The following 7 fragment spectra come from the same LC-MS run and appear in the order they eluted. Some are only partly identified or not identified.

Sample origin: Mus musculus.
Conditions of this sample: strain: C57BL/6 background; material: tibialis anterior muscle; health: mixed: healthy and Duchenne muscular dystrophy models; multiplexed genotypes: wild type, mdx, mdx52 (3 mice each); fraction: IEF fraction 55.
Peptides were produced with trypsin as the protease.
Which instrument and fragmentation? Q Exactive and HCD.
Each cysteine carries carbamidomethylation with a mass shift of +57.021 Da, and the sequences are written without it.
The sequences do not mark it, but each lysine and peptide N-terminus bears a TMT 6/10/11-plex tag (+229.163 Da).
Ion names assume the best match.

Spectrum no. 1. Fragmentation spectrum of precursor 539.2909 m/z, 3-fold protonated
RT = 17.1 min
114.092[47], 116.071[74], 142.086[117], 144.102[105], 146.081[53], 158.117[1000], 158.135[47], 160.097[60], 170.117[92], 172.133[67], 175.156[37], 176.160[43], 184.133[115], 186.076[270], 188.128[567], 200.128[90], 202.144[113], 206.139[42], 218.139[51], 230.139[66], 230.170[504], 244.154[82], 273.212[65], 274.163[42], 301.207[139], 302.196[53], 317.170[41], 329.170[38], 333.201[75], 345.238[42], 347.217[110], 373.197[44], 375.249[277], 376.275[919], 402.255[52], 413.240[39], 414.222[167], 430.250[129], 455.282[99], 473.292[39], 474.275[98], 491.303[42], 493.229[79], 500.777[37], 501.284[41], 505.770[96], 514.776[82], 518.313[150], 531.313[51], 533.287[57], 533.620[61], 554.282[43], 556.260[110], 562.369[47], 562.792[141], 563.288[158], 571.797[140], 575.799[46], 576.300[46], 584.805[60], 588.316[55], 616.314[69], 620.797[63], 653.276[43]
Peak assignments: no ion series assigned
Leading candidate: no peptide assigned

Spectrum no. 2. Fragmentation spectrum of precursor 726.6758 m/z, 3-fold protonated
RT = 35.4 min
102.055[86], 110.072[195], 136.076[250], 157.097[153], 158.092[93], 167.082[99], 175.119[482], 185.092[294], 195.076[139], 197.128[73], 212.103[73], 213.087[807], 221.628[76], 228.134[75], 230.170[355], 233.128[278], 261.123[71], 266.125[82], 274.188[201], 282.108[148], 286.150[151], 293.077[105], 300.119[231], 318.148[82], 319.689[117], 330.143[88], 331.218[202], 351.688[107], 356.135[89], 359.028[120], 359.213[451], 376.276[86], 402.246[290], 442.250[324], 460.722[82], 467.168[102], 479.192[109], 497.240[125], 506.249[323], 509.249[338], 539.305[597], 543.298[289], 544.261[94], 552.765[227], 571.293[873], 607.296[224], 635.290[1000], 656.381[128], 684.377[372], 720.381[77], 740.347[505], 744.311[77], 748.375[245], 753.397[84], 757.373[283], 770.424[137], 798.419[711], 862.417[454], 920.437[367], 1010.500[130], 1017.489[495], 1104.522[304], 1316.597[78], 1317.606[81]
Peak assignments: immonium E at 102.055, immonium H at 110.072, immonium Y at 136.076, internal SP-CO at 157.097, y1-NH3+ at 158.092, internal SP-H2O at 167.082, y1+ at 175.119, internal SP at 185.092, internal NP at 212.103, internal PD at 213.087, internal LN at 228.134, intact tag at 230.170, internal PY-CO at 233.128, internal PY at 261.123, internal HQ at 266.125, y2+ at 274.188, internal PDS-H2O at 282.108, internal PDS at 300.119, a1+ at 331.218, internal W[Dioxidation]H at 356.135, b1+ at 359.213, y3+ at 402.246, b2-CH4SO+ at 442.250, y6++ at 460.722, internal PYW[Dioxidation] at 479.192, b2+ at 506.249, y7++ at 509.249, y4+ at 539.305, y8++ at 552.765, b3-CH4SO+ at 571.293, a3+ at 607.296, b3+ at 635.290, b4-CH4SO+ at 684.377, a4+ at 720.381, y5-NH3+ at 740.347, internal PYW[Dioxidation]HQ at 744.311, b4+ at 748.375, y5+ at 757.373, b5-CH4SO+ at 798.419, b5+ at 862.417, y6+ at 920.437, b7-CH4SO+ at 1010.500, y7+ at 1017.489, y8+ at 1104.522, y10+ at 1316.597, y10+ 13C at 1317.606
Leading candidate: EM[Oxidation]ELNPDSPYW[Dioxidation]HQVR (good)

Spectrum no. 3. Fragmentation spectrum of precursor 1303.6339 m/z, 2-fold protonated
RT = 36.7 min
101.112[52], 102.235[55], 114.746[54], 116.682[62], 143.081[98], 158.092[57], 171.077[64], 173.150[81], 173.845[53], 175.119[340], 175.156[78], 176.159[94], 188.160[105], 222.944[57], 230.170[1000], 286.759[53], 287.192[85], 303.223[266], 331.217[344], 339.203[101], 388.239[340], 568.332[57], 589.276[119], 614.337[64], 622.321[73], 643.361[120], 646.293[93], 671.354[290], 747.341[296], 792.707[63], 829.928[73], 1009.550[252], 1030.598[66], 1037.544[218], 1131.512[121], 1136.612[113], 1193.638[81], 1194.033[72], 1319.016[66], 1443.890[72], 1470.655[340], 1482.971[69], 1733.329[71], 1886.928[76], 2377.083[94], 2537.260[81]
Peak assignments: internal GP[Oxidation]-CO at 143.081, y1-NH3+ at 158.092, internal GP[Oxidation] at 171.077, y1+ at 175.119, intact tag at 230.170, a1+ at 303.223, b1+ at 331.217, b2+ at 388.239, y5+ at 589.276, b4+ at 614.337, a5+ at 643.361, y6+ at 646.293, b5+ at 671.354, y7+ at 747.341, a9+ at 1009.550, b9+ at 1037.544, y11+ at 1131.512, b10+ at 1136.612, b11+ at 1193.638, y15+ at 1470.655
Leading candidate: TGP[Oxidation]P[Oxidation]GPP[Oxidation]GVVGPQGPTGETGPMGER (fair)

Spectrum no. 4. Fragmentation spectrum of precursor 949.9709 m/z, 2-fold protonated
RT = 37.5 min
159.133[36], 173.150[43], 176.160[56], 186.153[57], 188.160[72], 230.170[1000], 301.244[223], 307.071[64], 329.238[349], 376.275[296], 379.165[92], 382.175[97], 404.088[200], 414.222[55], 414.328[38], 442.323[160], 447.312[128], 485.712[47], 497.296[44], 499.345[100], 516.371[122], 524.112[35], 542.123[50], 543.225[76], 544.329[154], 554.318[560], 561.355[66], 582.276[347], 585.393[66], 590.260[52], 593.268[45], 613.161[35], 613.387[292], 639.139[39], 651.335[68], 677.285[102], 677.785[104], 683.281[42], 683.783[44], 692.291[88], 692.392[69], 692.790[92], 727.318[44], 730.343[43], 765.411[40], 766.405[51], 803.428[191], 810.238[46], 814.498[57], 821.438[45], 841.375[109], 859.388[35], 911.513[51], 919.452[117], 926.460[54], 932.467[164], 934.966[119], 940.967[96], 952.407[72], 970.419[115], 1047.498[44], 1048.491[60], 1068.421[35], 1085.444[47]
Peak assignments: intact tag at 230.170, a1+ at 301.244, b1+ at 329.238, y1+ at 376.275, a2+ at 414.328, b2+ at 442.323, y2+ at 447.312, y6-H2O++ at 485.712, b3+ at 499.345, internal NE[Cation:Ca]EM at 542.123, y7-NH3++ at 543.225, y3-NH3+ at 544.329, y3+ at 561.355, a4+ at 585.393, b4+ at 613.387, y10-NH3++ at 692.291, y4+ at 692.392, y10-NH3++ 13C at 692.790, y5-H2O+ at 803.428, y5+ at 821.438, b7+ at 911.513, precursor-H2O++ at 940.967, y6-H2O+ at 970.419, y7-NH3+ at 1085.444
Leading candidate: VLGNPSNEEMNAK with a calcium ion in place of two protons (+37.947 Da) (unlocalised) (good)

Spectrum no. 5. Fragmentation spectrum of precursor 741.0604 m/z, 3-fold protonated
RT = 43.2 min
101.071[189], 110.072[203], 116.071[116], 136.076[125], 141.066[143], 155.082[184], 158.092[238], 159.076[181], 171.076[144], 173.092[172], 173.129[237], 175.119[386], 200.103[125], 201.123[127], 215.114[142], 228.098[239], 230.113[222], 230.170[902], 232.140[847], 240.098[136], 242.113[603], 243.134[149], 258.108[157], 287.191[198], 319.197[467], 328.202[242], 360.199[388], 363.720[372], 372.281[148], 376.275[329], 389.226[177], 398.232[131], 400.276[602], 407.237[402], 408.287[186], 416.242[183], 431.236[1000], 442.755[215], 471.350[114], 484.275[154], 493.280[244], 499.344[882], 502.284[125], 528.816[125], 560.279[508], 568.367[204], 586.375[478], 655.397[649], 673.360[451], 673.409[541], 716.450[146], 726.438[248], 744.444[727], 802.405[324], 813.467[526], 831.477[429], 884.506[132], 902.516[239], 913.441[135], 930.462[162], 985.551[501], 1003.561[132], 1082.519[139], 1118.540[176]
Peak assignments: immonium Q at 101.071, internal SA-H2O at 141.066, internal AT-H2O at 155.082, y1-NH3+ at 158.092, internal SA at 159.076, internal AT at 173.092, internal TV-CO at 173.129, y1+ at 175.119, internal AQ at 200.103, internal TV at 201.123, y2-NH3+ at 215.114, internal TQ at 230.113, intact tag at 230.170, y2+ at 232.140, internal QE-H2O at 240.098, internal EL at 243.134, internal QE at 258.108, b1+ at 287.191, y3+ at 360.199, a2+ at 372.281, b2+ at 400.276, y4+ at 431.236, a3+ at 471.350, b3+ at 499.344, y5+ at 560.279, b4-H2O+ at 568.367, b4+ at 586.375, b5-H2O+ at 655.397, y6+ at 673.360, b5+ at 673.409, a6+ at 716.450, b6-H2O+ at 726.438, b6+ at 744.444, y7+ at 802.405, b7-H2O+ at 813.467, b7+ at 831.477, b8-H2O+ at 884.506, b8+ at 902.516, y8-NH3+ at 913.441, y8+ at 930.462, b9-H2O+ at 985.551, b9+ at 1003.561, y10+ at 1118.540
Leading candidate: GLVSSASATVSTQELEAQGR picked at isotope +1 (firm)

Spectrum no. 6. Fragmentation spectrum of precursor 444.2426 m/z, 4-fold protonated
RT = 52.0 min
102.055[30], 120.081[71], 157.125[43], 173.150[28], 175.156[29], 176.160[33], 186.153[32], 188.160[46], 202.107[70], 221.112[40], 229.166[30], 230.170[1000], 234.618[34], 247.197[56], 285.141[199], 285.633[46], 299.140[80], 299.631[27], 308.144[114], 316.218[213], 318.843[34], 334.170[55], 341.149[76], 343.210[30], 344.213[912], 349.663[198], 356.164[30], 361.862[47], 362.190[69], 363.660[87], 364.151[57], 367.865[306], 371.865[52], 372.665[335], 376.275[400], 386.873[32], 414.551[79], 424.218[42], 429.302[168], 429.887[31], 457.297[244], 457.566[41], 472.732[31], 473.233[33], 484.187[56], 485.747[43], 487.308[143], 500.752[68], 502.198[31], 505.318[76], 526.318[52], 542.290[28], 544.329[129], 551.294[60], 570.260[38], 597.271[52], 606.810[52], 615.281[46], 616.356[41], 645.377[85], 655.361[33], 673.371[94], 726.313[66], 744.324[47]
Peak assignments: immonium E at 102.055, immonium F at 120.081, intact tag at 230.170, a1+ at 316.218, b1+ at 344.213, internal SEF at 364.151, y1+ at 376.275, a2+ at 429.302, b2+ at 457.297, b3-H2O+ at 526.318, y7-H2O++ at 542.290, b3+ at 544.329, y7++ at 551.294, y8-H2O++ at 606.810, a4+ at 645.377, b4-H2O+ at 655.361, b4+ at 673.371
Leading candidate: NLSEFGLIQEK + a calcium ion in place of two protons (+37.947 Da) (site open) (good)

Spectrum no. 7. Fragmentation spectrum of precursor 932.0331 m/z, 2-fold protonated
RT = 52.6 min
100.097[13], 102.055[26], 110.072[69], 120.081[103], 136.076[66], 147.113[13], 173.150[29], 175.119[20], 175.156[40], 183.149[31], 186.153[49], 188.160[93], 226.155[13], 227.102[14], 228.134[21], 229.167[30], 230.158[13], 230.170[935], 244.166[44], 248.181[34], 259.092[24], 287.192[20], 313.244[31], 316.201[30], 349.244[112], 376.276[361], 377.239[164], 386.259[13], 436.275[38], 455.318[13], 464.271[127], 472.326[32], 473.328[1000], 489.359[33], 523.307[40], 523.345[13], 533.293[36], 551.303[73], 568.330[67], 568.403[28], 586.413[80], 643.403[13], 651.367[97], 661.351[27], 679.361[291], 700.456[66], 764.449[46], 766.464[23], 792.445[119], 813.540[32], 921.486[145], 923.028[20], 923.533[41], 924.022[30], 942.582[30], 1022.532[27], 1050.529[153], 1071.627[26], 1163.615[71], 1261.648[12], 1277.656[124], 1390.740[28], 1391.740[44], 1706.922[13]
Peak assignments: immonium E at 102.055, immonium F at 120.081, internal LN at 228.134, intact tag at 230.170, internal EE at 259.092, a1+ at 349.244, y1+ at 376.276, b1+ at 377.239, a2+ at 436.275, y2-H2O+ at 455.318, b2+ at 464.271, y2+ at 473.328, a3+ at 523.307, b3-H2O+ at 533.293, b3+ at 551.303, y3-H2O+ at 568.403, y3+ at 586.413, a4+ at 651.367, b4-H2O+ at 661.351, b4+ at 679.361, y4+ at 700.456, a5+ at 764.449, b5+ at 792.445, y5+ at 813.540, b6+ at 921.486, precursor-H2O++ at 923.028, precursor-H2O++ 13C at 923.533, y6+ at 942.582, a7+ at 1022.532, b7+ at 1050.529, y7+ at 1071.627, b8+ at 1163.615, b9+ at 1277.656, b10+ at 1390.740, b10+ 13C at 1391.740
Leading candidate: FSSQIEELNLPK (firm)